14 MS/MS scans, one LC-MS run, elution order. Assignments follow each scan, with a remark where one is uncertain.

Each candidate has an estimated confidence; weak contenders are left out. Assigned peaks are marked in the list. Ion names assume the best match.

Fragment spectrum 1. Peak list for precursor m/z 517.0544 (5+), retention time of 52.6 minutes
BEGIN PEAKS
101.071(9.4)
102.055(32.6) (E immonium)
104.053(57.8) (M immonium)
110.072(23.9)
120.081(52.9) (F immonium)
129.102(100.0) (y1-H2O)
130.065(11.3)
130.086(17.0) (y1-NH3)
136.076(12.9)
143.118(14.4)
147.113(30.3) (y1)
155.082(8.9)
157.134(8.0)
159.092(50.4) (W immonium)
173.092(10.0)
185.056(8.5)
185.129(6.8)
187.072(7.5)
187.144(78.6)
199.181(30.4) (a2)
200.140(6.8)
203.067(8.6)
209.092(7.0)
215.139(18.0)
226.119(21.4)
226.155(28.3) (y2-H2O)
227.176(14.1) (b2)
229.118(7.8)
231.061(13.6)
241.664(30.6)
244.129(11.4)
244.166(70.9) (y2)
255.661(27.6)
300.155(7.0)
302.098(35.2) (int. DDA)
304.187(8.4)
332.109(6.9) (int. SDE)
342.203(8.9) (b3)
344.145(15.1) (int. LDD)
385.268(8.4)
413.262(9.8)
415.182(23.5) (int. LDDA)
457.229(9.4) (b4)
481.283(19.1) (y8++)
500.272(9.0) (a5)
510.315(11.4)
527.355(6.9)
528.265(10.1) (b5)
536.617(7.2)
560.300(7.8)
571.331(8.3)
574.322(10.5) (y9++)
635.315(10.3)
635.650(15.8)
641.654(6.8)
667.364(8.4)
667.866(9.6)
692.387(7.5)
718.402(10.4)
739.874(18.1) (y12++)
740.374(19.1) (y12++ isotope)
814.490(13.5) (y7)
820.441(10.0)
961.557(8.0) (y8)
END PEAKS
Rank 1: LLDDAMEADKSDEWFATRNKPK with an M+1 precursor [good]
Calculated mass: 2579.2326 Da | Bonds covered: 10 of 21 | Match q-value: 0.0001 | Taxon: Mus musculus

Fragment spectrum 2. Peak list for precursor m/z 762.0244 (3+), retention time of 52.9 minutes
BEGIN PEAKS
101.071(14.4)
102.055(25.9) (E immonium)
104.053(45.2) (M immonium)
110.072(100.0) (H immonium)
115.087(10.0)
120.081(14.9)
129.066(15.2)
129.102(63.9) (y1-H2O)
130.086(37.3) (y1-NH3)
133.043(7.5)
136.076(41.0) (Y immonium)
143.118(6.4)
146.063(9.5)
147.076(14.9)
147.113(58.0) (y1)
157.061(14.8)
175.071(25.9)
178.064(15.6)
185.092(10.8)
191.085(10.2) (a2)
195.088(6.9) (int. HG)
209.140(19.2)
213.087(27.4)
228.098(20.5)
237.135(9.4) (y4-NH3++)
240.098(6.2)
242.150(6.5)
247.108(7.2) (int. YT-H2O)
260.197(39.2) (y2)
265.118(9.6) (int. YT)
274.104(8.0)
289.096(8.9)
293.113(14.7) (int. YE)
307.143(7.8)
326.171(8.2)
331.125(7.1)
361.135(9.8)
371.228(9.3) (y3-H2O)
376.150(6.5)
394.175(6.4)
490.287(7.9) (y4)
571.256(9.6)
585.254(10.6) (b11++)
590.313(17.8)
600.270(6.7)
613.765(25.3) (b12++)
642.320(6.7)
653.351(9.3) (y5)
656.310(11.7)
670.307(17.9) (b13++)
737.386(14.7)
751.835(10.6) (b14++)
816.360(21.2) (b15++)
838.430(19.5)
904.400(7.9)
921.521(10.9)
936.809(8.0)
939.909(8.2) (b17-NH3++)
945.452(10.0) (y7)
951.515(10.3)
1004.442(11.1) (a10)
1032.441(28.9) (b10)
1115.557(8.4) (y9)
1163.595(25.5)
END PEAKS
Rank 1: MSGN(+0.98)GRELGEHGLYEYTELK [tentative]

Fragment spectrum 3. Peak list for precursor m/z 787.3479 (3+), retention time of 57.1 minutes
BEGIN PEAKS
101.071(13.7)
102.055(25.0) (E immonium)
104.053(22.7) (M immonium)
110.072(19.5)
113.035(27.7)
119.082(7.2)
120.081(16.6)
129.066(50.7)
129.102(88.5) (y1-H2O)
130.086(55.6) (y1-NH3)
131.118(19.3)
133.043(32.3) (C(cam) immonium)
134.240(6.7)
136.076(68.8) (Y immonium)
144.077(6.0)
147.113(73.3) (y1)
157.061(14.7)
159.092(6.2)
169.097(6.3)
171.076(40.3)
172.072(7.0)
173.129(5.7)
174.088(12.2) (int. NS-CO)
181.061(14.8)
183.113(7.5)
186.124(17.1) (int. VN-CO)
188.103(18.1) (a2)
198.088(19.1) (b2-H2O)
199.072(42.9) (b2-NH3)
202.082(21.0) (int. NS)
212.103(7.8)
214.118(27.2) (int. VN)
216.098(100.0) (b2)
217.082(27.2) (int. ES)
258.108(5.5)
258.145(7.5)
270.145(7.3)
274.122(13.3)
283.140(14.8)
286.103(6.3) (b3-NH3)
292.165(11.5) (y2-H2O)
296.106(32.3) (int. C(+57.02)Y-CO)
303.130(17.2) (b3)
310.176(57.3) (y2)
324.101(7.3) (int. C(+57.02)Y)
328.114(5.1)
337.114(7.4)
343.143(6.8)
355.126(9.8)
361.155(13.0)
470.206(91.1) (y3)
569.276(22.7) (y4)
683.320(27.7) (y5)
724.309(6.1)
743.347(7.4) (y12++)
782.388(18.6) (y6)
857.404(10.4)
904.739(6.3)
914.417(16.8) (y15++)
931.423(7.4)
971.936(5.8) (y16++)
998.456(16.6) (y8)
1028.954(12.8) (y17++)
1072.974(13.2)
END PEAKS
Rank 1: TNSNDDNIRAMESEVNVC(+57.02)YK with an M+1 precursor [firm]
Calculated mass: 2358.0216 Da | Bonds covered: 12 of 19 | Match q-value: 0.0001 | Taxon: Mus musculus

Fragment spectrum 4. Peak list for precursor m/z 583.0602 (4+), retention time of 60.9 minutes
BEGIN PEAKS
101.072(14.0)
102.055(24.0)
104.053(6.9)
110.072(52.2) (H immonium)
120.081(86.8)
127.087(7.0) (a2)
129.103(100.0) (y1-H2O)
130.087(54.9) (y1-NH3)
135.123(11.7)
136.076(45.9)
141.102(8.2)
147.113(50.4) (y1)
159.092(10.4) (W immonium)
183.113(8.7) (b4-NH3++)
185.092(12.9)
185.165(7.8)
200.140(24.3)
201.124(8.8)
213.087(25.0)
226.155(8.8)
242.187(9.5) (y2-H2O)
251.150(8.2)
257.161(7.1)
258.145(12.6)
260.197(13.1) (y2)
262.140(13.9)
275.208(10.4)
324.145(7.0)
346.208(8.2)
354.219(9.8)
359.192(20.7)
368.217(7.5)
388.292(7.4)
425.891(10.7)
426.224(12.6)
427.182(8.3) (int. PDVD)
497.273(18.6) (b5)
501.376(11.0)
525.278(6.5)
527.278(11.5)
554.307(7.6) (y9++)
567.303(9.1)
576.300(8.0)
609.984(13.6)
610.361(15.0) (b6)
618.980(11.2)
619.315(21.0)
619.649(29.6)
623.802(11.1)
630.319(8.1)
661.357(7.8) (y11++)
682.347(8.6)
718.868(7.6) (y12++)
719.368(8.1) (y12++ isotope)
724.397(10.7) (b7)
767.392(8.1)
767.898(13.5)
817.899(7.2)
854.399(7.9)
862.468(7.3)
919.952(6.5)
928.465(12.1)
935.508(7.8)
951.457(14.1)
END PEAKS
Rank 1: GPKVDINAPDVDVRGPDWHLK with an M+1 precursor [good]
Calculated mass: 2327.2022 Da | Bonds covered: 8 of 20 | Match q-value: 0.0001 | Taxon: Mus musculus

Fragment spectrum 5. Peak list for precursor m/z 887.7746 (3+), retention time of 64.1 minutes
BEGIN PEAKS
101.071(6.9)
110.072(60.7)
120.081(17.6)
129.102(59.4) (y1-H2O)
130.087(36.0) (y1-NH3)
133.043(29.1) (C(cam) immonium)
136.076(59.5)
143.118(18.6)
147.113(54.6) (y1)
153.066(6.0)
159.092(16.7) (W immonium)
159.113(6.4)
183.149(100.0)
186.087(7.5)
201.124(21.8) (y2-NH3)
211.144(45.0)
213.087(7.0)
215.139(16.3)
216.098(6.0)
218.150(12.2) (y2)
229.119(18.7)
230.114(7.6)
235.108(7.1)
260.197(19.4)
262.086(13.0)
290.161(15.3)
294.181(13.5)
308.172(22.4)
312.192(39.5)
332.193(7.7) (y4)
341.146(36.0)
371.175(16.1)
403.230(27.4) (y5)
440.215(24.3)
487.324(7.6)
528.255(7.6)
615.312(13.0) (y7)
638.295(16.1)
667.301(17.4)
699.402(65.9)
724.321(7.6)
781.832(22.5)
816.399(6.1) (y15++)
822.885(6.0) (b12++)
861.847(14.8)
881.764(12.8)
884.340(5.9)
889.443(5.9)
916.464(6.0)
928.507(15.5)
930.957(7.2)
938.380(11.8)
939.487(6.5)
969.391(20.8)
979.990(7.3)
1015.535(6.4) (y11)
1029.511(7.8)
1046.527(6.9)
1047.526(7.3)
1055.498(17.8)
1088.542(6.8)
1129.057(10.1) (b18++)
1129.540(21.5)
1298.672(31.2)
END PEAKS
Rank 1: WIRENISEWRNC(+57.02)TIVSPDAGGAK with an M+2 precursor [good]
Calculated mass: 2658.2973 Da | Bonds covered: 7 of 22 | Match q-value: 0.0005

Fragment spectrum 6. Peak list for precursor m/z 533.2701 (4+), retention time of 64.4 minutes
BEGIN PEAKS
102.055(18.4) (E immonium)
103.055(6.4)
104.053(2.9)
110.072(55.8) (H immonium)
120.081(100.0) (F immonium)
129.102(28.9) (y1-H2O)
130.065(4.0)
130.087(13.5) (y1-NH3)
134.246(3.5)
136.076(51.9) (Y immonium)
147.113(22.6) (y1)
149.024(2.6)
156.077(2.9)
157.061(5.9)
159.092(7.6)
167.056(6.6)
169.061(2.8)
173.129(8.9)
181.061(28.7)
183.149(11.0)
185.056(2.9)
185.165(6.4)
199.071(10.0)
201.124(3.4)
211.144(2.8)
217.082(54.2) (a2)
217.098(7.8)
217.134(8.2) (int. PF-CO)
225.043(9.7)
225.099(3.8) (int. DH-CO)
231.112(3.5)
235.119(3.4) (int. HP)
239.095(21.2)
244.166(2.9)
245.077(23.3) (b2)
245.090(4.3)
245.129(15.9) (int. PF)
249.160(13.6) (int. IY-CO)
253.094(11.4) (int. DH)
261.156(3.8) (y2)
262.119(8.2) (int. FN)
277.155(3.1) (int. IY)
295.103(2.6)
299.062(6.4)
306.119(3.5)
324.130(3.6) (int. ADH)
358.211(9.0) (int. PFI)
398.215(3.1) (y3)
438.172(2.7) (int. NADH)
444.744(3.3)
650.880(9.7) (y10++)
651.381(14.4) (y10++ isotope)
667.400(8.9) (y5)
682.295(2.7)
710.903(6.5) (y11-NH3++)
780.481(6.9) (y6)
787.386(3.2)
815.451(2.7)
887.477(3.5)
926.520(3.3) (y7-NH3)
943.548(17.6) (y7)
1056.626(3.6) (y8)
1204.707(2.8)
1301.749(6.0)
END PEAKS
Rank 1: DEFNADHPFIYIIRHNK with an M+1 precursor [firm]
Calculated mass: 2128.0490 Da | Bonds covered: 9 of 16 | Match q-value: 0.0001 | Taxon: Mus musculus

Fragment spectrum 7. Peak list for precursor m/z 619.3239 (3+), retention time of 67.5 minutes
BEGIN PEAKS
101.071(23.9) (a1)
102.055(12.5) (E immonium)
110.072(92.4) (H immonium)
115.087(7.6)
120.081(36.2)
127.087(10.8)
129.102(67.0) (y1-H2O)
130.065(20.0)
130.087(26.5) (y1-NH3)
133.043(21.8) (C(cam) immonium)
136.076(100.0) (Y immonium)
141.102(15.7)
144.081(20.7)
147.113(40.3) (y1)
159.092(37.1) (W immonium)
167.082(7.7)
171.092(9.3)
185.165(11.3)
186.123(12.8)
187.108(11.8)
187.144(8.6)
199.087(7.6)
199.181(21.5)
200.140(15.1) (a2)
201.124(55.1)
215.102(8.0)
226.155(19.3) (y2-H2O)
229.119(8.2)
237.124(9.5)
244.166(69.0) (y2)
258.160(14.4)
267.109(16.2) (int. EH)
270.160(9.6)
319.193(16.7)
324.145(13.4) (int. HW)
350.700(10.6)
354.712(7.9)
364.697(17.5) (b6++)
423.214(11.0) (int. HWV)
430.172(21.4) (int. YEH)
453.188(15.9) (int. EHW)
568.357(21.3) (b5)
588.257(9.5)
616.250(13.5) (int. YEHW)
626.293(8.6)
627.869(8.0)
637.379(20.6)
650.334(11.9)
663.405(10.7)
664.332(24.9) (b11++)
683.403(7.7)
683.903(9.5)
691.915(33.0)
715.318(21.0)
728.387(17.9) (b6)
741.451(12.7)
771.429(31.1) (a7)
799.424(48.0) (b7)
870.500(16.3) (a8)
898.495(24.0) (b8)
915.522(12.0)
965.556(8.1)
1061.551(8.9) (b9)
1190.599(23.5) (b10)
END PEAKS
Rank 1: (+57.02)-AVRALC(+57.02)AVYEHWVPK [speculative]

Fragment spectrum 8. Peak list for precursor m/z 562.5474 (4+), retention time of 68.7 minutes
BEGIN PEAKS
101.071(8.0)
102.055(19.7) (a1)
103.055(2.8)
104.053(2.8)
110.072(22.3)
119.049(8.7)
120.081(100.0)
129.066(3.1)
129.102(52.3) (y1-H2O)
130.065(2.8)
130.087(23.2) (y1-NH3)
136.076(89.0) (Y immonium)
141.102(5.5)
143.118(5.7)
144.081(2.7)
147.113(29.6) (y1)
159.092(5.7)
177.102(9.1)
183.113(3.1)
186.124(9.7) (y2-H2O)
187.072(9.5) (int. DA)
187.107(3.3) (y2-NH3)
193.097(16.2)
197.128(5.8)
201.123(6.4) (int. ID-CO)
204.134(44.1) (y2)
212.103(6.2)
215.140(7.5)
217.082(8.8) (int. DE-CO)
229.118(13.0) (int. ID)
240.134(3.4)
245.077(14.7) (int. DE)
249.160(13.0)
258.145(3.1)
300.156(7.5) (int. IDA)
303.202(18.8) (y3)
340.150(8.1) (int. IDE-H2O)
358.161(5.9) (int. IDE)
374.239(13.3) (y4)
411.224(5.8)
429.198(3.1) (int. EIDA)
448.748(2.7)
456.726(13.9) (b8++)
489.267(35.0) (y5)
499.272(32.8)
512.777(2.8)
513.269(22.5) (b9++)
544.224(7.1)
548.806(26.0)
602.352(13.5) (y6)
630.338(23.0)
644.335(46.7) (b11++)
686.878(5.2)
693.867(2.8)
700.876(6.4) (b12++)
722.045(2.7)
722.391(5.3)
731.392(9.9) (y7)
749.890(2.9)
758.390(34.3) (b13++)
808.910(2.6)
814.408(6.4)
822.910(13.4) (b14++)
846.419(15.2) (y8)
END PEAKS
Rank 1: EARARAPC(+57.02)IVYIDEIDAVGK with an M+1 precursor [firm]
Calculated mass: 2245.1525 Da | Bonds covered: 11 of 19 | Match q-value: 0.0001 | Taxon: Mus musculus

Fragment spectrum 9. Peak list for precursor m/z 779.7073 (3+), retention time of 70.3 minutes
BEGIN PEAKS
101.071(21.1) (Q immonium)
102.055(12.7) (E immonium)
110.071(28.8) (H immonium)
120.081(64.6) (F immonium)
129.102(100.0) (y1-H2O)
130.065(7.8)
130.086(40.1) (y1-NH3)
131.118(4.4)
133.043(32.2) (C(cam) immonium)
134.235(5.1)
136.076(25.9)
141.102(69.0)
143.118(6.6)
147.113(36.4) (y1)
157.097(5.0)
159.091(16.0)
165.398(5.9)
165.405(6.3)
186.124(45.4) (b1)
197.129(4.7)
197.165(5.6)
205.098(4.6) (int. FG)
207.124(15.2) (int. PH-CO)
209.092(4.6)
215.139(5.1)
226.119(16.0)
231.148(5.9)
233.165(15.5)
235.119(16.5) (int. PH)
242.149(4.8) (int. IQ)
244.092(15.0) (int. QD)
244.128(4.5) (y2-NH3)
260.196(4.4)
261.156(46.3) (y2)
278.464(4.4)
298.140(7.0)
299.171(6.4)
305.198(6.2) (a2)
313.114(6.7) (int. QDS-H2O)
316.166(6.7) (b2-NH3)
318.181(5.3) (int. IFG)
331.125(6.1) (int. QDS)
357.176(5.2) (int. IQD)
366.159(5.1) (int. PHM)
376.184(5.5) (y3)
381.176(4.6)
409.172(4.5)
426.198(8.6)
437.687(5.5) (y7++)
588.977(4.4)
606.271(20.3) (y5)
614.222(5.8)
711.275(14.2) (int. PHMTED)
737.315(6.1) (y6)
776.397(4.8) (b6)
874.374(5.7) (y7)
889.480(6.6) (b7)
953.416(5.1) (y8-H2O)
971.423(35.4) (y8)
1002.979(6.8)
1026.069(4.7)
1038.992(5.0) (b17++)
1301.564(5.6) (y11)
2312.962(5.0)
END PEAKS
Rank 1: (+57.02)-KFIQDSIFGLC(+57.02)PHMTEDNK [fair]; or K(+57.02)FIQDSIFGLC(+57.02)PHMTEDNK [speculative]
The fragments leave the site open.

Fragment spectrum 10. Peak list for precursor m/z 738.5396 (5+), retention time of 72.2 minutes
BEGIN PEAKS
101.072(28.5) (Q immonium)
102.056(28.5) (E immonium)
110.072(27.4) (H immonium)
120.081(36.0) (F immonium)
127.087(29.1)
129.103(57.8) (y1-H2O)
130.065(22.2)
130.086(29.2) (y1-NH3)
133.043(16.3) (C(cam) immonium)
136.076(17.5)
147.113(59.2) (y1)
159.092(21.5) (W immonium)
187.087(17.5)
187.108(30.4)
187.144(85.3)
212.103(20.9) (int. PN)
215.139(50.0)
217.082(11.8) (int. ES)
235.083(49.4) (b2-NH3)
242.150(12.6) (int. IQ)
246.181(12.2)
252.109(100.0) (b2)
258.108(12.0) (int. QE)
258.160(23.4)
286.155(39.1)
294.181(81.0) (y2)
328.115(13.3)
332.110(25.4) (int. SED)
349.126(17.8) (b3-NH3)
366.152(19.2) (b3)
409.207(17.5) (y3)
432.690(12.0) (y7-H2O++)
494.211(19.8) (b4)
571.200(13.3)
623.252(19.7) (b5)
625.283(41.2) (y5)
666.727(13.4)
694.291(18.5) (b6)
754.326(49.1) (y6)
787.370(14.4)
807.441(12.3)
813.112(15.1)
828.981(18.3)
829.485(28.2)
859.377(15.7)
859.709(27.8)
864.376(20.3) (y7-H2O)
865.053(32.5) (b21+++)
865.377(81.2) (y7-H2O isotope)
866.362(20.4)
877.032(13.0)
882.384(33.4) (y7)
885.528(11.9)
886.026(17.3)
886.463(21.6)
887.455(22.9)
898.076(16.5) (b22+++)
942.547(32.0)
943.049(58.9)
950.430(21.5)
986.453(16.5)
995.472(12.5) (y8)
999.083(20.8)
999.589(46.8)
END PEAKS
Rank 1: NHNQEAPNDQNQRC(+57.02)NLRSTWEVIQESEDFK with an M+2 precursor [fair]

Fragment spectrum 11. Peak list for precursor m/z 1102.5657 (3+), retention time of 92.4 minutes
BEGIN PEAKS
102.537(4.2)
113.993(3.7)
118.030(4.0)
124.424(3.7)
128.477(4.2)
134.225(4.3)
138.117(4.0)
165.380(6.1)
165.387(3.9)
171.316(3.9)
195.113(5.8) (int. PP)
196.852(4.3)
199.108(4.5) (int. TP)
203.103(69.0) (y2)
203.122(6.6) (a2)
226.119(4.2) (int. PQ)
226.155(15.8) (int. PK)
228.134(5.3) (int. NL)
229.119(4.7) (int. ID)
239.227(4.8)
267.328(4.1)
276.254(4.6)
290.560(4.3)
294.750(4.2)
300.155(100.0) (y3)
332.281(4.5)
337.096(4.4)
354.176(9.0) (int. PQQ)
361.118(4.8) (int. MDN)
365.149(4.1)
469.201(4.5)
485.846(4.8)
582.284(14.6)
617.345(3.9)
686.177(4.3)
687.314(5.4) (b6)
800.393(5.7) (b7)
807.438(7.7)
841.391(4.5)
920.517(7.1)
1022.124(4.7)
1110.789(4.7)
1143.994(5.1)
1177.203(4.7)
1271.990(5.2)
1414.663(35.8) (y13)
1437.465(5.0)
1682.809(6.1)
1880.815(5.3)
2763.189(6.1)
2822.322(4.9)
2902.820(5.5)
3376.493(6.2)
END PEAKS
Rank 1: VMDNLNLPKPQQIDIAVPANMRC(+57.02)GVQTPPS with an M+2 precursor [tentative]

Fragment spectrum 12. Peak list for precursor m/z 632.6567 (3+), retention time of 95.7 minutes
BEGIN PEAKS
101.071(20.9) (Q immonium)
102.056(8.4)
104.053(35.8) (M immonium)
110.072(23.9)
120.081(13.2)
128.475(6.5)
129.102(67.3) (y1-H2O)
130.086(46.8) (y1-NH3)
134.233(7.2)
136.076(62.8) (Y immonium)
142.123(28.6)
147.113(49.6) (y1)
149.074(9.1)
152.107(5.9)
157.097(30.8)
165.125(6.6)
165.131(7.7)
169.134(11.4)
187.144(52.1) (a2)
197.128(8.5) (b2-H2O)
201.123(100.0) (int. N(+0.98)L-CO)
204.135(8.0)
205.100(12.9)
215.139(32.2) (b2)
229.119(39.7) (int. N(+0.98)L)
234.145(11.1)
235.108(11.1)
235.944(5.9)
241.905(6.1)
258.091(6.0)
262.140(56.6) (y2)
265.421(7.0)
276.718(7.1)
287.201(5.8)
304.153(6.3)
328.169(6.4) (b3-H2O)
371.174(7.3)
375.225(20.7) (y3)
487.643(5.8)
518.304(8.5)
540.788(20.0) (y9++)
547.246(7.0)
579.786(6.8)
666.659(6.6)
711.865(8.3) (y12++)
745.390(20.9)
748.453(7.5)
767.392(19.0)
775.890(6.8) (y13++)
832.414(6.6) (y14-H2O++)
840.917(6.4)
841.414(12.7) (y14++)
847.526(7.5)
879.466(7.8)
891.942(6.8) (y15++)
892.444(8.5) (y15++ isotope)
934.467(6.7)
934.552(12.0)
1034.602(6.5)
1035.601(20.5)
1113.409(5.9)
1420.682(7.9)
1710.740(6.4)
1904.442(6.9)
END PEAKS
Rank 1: ITMQN(+0.98)LNDRLASYLDK [tentative]; or ITMQNLN(+0.98)DRLASYLDK [speculative]; or LTMQN(+0.98)LNDRLASYLDK [speculative]

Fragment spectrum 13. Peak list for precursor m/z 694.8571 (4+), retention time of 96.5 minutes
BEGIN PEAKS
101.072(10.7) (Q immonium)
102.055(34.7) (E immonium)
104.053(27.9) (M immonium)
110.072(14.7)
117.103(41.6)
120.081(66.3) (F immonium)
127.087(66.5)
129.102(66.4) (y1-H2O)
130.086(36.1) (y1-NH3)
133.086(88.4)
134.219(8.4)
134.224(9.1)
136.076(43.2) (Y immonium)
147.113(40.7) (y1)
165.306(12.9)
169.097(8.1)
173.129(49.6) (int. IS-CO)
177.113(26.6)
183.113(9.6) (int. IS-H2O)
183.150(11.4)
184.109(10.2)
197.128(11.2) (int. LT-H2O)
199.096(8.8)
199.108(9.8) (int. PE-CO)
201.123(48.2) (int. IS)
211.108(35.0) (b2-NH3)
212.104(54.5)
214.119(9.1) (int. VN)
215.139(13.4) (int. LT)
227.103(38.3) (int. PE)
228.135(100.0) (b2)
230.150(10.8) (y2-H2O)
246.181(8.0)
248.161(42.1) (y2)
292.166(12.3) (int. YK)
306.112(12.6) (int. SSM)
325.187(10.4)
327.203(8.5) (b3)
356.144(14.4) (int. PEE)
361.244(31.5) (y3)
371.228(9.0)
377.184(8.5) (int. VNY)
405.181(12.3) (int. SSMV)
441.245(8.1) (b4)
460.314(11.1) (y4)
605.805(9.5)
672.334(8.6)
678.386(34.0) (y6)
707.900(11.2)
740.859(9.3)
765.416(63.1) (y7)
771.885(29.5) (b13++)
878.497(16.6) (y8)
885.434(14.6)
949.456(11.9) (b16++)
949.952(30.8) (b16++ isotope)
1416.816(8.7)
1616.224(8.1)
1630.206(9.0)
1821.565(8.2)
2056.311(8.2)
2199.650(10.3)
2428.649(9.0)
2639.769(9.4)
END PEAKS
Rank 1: VQVNYKGESRSFFPEEISSMVLTK with an M+1 precursor [good]
Calculated mass: 2774.3949 Da | Bonds covered: 11 of 23 | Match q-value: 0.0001

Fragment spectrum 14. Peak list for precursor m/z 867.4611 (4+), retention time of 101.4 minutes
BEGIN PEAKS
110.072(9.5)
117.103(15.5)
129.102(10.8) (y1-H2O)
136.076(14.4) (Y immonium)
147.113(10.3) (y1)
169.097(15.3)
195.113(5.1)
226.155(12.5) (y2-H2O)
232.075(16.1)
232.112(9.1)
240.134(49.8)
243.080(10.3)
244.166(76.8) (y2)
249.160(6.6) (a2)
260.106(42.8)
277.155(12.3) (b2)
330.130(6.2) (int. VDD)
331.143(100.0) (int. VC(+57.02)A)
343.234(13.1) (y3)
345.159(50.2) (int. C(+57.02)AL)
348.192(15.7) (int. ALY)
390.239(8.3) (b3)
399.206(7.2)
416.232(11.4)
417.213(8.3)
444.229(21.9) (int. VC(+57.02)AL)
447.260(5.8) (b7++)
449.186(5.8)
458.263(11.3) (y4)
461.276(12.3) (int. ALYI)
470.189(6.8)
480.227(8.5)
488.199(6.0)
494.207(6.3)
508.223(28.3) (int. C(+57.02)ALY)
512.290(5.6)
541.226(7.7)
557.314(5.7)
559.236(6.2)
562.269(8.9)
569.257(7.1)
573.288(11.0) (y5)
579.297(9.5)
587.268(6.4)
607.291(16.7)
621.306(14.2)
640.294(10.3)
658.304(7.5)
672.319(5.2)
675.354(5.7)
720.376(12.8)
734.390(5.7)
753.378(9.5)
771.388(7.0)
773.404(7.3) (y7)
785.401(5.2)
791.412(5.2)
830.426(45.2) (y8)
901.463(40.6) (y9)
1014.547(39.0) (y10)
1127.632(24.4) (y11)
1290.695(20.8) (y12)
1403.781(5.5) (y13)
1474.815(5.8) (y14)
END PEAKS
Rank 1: LYIEFVKGYYDNPKVC(+57.02)ALYILAGTVDDVPK with an M+3 precursor [good]
Calculated mass: 3462.7785 Da | Bonds covered: 16 of 29 | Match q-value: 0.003 | Taxon: Mus musculus

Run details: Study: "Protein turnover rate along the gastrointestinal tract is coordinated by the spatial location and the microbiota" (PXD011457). The sample under study is from Mus musculus. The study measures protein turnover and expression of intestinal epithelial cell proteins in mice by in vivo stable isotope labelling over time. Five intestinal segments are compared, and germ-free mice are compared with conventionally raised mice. Epithelial cells were lysed in boiling SDS buffer, digested with LysC by FASP and fractionated by SAX into pH fractions. Mucus samples were prepared by FASP with guanidinium chloride. Analysis was by nanoLC-MS/MS on a Q Exactive. The sample: fraction: SAX fraction pH 3. Peptides were fragmented with HCD.